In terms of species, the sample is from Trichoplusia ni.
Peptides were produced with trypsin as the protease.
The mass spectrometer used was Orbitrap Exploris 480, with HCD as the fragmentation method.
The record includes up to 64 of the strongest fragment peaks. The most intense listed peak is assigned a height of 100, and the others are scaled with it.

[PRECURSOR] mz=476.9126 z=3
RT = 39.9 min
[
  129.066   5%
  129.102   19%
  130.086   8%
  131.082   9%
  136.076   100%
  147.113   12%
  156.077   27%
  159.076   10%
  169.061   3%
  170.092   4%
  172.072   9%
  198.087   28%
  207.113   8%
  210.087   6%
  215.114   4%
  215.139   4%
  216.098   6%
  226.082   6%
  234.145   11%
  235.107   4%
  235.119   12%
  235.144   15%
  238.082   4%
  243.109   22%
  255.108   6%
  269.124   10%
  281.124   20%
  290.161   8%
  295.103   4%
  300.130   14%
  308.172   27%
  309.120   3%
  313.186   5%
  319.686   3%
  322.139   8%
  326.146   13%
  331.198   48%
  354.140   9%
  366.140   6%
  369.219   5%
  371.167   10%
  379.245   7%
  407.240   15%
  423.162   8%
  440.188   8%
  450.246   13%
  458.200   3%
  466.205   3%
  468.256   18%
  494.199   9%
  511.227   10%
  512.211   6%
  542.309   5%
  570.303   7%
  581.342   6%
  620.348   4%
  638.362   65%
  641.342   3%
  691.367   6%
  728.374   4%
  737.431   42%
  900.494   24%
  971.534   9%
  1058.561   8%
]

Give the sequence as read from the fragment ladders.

Neutral mass 1427.716 Da (precursor m/z 476.9126, 3+).

In the y series, reading runs from the C-terminus and begins at water plus a proton (19.018):
y1 147.113: +128.095 = K
y2 234.145: +87.032 = S
y3 331.198: +97.053 = P
y4 468.256: +137.058 = H
y5 581.342: +113.086 = L/I
y6 638.362: +57.020 = G
y7 737.431: +99.069 = V
y8 900.494: +163.063 = Y
y9 971.534: +71.040 = A
y10 1058.561: +87.027 = S
From the end of the y ladder to the whole peptide (MH+): 370.16 = unidentified residues

b ladder as read from the N-terminus, with a proton (1.007) as the base:
b1 129.066: +128.059 = A with the terminal +57.02
b2 243.109: +114.043 = N
b3 300.130: +57.021 = G
b4 371.167: +71.037 = A
b5 458.200: +87.033 = S

The assignment is [Carbamidomethyl]-ANGASAYVGIHPSK, and calculation gives its mass as 1427.716 Da. Telling L from I takes more than these masses.

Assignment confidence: 85%
Assigned peaks: 147.113 [y1], 234.145 [y2], 331.198 [y3], 468.256 [y4], 581.342 [y5], 638.362 [y6], 319.686 [y6++], 737.431 [y7], 369.219 [y7++], 900.494 [y8], 971.534 [y9], 1058.561 [y10], 129.066 [b1], 243.109 [b2], 300.130 [b3], 371.167 [b4], 458.200 [b5], 129.102 [y1-H2O], 130.086 [y1-NH3], 313.186 [y3-H2O], 450.246 [y4-H2O], 620.348 [y6-H2O], 226.082 [b2-NH3], 354.140 [b4-NH3], 440.188 [b5-H2O], 511.227 [b6-H2O], 512.211 [b6-NH3], 215.114 [a2], 131.082 [int AS-CO], 159.076 [int AS], 172.072 [int NG], 198.087 [int GAS-H2O], 207.113 [int AY-CO], 216.098 [int GAS], 235.107 [int AY], 235.119 [int HP], 308.172 [int GIH], 322.139 [int SAY], 407.240 [int VGIH], 136.076 [immonium Y]